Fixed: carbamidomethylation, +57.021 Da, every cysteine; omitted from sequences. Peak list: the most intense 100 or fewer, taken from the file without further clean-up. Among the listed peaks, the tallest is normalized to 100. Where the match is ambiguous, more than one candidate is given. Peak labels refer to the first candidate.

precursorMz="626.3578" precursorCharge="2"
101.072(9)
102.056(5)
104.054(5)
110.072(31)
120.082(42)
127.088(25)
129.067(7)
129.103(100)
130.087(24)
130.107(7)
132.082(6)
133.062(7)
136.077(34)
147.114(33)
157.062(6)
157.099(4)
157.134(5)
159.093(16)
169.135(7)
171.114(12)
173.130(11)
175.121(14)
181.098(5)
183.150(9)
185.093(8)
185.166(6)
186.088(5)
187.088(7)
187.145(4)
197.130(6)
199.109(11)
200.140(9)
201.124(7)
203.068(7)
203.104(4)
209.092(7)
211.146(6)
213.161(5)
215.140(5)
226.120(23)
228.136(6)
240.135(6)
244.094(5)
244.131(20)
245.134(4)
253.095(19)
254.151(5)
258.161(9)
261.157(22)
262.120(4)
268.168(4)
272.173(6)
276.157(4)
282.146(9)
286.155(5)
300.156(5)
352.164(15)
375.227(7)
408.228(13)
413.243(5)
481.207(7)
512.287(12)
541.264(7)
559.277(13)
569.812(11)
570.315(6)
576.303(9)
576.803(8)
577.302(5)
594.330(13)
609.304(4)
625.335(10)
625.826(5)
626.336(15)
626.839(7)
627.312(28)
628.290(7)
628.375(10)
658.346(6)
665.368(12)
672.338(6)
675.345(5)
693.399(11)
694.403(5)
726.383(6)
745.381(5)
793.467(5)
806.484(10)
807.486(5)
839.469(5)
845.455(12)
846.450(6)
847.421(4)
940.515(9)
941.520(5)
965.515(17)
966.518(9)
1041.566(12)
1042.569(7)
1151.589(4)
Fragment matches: 102.056 [Imm-E], 110.072 [Imm-H], 129.103 [y1-H2O], 130.087 [y1-NH3], 130.107 [y1-H2O+i], 147.114 [y1], 183.150 [a2], 211.146 [b2], 276.157 [y2], 375.227 [y3], 413.243 [b4], 512.287 [y4], 569.812 [y10^2], 570.315 [y10^2+i], 609.304 [y5-H2O], 726.383 [y6], 839.469 [y7], 940.515 [y8], 941.520 [y8+i], 1041.566 [y9], 1042.569 [y9+i]
What it could be: {"IPTTLVDHVEK": "90%"}
Mods: none | Theoretical neutral mass: 1250.6871 Da | Share of listed intensity explained: 29% | Bonds covered: 9 of 10 | Taxon: Candida albicans | Observed mass: 1250.701 Da | Specificity: one end was not made by the enzyme | Order taken from the database: V6-D7

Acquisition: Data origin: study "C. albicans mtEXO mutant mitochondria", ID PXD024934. The origin of the sample is Candida albicans. Sample details: material: isolated mitochondria; extract: FASP trypsin digest. Protease used: trypsin. Spectra from LTQ Orbitrap Elite, fragmentation method HCD.